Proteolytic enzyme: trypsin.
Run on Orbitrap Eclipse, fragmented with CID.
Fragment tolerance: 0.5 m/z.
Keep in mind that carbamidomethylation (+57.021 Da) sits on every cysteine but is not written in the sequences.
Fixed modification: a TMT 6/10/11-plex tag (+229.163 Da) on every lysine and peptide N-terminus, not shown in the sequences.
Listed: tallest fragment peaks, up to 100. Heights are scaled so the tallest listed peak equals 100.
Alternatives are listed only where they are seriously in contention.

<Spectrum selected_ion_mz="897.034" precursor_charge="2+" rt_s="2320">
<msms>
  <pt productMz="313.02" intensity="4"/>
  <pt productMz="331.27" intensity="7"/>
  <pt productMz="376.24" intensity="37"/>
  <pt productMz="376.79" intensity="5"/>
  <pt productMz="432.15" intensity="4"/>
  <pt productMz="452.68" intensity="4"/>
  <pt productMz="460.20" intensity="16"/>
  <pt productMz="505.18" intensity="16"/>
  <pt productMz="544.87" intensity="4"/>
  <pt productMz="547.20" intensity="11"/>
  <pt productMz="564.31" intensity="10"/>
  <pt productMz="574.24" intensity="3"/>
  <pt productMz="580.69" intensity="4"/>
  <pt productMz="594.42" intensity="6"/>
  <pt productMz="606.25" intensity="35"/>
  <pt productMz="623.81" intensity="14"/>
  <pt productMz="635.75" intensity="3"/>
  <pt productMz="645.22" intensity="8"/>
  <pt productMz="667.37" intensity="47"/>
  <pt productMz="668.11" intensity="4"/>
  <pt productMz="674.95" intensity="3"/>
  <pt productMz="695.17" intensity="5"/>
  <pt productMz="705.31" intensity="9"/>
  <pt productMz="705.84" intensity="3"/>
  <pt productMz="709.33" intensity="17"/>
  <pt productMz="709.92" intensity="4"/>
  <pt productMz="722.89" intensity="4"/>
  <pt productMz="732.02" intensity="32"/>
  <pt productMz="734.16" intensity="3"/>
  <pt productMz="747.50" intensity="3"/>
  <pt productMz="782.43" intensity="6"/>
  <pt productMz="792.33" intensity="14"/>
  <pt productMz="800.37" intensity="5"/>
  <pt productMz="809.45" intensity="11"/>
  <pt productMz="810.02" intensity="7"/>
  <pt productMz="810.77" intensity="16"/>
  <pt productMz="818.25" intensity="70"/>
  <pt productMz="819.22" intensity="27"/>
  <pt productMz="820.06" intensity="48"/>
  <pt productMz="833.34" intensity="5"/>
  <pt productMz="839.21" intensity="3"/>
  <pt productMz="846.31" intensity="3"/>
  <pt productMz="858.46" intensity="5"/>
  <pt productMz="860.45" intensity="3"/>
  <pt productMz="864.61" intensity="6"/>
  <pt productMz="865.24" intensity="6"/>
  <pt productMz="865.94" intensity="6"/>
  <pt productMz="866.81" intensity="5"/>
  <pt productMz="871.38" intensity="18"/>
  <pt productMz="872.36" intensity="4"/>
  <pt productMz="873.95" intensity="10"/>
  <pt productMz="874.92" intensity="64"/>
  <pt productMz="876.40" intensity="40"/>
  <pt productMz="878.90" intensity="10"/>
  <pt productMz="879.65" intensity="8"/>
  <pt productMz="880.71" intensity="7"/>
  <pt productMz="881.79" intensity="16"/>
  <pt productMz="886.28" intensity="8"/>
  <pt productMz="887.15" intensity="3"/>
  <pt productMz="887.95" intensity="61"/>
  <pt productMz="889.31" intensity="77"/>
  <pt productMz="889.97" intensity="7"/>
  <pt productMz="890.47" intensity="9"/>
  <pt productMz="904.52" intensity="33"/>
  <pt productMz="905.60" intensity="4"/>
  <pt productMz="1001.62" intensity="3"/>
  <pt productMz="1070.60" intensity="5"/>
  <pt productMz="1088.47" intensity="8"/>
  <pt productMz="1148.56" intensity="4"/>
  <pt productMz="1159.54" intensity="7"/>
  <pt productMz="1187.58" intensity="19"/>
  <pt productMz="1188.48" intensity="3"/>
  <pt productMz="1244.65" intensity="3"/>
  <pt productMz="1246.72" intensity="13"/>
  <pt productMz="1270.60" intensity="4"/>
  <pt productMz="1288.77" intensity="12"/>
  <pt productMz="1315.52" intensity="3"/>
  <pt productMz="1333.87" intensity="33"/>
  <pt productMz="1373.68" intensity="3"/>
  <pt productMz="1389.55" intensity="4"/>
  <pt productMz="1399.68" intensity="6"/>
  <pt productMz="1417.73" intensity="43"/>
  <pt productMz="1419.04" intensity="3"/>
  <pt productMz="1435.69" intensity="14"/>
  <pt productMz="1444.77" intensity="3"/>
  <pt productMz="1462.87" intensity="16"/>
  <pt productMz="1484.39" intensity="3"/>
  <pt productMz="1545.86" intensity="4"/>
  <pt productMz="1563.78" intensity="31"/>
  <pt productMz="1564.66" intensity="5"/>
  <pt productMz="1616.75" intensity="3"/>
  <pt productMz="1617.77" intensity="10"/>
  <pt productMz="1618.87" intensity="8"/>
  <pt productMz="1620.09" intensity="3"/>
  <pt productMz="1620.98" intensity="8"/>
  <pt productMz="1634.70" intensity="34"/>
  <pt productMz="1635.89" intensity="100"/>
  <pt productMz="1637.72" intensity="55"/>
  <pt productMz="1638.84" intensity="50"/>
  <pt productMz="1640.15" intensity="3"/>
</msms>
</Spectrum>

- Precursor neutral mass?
  1792.053 Da, found by subtracting 1.00728 from the m/z and multiplying the difference by 2.

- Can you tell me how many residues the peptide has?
  Peptide length = 10 residues.

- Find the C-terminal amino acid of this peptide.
  Lysine (K).

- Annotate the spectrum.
  331.27 b1 | 376.24 y1 | 432.15 a2 | 460.20 b2 | 505.18 y2 | 547.20 b3 | 606.25 y3 | 623.81 y7++ | 667.37 y8++ | 705.31 y4 | 709.33 b9++ | 732.02 y9++ | 792.33 y5 | 871.38 y6-H2O | 876.40 a4 | 887.95 precursor-H2O++ | 889.31 y6 | 904.52 b4 | 905.60 b4 isotope | 1001.62 b5 | 1070.60 b6-H2O | 1088.47 b6 | 1187.58 b7 | 1188.48 b7 isotope | 1246.72 y7 | 1270.60 b8-H2O | 1288.77 b8 | 1333.87 y8 | 1399.68 b9-H2O | 1417.73 b9 | 1444.77 y9-H2O | 1462.87 y9

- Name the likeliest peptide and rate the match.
  TESKPSVTEK
Certainty: confident